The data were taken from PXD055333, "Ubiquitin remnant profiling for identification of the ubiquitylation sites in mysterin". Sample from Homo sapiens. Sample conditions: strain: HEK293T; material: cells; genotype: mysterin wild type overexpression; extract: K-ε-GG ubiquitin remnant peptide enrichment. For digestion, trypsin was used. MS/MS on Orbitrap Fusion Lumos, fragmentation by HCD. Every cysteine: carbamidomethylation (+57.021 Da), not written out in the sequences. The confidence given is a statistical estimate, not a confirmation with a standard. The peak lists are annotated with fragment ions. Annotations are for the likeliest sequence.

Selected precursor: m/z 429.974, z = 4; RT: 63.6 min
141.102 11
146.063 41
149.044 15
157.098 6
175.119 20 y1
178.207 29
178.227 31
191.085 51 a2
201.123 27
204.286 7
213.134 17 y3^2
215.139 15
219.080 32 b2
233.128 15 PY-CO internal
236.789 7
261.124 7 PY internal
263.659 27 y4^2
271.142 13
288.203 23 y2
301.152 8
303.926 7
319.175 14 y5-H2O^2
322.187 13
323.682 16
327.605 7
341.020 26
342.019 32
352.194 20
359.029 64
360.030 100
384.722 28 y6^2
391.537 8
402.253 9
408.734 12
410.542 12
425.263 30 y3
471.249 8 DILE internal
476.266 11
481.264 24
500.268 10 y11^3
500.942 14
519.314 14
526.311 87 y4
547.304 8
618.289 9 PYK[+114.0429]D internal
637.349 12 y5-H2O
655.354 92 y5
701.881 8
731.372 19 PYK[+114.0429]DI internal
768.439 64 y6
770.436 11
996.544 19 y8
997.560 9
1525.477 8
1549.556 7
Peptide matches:
  MSPYK[+114.0429]DILETHLR [99%]
PTMs: a diglycine remnant of ubiquitin on K5; Chemical formula: C75H121N21O23S; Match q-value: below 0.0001; Protein match: DNA-dependent protein kinase catalytic subunit (PRKDC, P78527); Protein positions: 1408-1420; Species: Homo sapiens